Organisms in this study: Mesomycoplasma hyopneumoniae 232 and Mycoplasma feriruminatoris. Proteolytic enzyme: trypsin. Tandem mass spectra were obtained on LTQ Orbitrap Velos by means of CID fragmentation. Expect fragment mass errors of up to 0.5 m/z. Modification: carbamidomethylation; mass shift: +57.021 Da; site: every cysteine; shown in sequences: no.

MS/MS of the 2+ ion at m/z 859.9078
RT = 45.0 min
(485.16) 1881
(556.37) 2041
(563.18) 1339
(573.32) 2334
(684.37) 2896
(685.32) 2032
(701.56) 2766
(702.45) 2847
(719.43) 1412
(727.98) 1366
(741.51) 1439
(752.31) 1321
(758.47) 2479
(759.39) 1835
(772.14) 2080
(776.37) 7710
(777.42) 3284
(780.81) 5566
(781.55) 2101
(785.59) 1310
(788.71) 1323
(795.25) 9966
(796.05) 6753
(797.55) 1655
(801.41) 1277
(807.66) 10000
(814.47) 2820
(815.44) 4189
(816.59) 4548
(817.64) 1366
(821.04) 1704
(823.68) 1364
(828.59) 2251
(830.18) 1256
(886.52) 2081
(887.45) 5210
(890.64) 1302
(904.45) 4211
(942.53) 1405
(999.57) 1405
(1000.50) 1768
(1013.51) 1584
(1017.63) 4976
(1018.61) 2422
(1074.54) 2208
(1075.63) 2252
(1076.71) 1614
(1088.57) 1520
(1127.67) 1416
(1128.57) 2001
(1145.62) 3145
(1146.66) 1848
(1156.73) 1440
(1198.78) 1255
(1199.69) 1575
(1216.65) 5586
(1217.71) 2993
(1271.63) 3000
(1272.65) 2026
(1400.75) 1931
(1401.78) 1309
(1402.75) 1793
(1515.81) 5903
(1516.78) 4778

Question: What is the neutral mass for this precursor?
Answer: It is 1717.801 Da, since (m/z − 1.00728) × 2 gives that value.

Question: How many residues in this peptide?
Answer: It has 16 residues.

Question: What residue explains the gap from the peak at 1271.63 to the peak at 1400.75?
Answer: For a gap of 129.12, the match is glutamate (E), with residue mass 129.04.

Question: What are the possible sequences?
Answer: SAGTWAQIQGRDEDGK 99%

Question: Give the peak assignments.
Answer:
y7 776.37
b14 1515.81
y11 1216.65
y14++ 780.81
y8-NH3 887.45
y9 1017.63
b14 isotope 1516.78
y15++ 816.59
y8 904.45
b8 815.44
y7 isotope 777.42
y10 1145.62
b12 1271.63
y11 isotope 1217.71
b7-H2O 684.37
b7 702.45
b14++ or y7-H2O 758.47
y9 isotope 1018.61
y10++ 573.32
b6-H2O 556.37
b12 isotope 1272.65
b13 1400.75
y10 isotope 1146.66
y12 1402.75
b10 1000.50
b8-H2O 797.55
b11 1156.73
y6 719.43
y9-H2O 999.57
y5 563.18
b13 isotope 1401.78